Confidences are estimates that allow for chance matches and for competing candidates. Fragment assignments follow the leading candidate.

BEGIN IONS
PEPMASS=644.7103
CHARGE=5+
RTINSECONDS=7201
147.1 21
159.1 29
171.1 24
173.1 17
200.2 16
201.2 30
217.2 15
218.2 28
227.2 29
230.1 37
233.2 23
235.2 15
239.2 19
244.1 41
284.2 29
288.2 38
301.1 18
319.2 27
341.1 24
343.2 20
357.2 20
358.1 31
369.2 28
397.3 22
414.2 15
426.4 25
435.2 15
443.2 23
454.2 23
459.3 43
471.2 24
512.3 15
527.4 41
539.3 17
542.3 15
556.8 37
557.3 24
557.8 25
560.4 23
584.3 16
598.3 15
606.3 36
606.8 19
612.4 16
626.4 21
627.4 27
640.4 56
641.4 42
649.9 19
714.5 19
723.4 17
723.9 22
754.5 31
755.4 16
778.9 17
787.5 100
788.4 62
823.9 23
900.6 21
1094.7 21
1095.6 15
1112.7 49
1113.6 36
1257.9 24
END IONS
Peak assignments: 147.1 (y1 +K), 218.2 (y2 +A), 319.2 (y3 +T), 239.2 (y5++ +SA), 584.3 (y16+++), 244.1 (b2 +KD), 341.1 (b3 +P), 171.1 (b3++), 527.4 (b5 +EG), 640.4 (b6 +L), 787.5 (b7 +F), 200.2 (y2-H2O), 201.2 (y2-NH3), 459.3 (y5-H2O), 227.2 (b2-NH3), 612.4 (a6), 788.4 (b7 isotope)
Sequences that fit:
#1 KDPEGLFLQDNIVAEFSVDENGHM[+57.0215]SATAK, probability 0.30
#2 KDPEGLFLQDNIVAEFSVDENGH[+57.0215]MSATAK, probability 0.25
#3 KDPEGLFLQD[+57.0215]NIVAEFSVDENGHMSATAK, probability 0.05
Measured neutral mass: 3218.515 Da

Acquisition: Cleaved with trypsin. Fragmentation mode: HCD. MS2 resolution: low (0.5 m/z tolerance).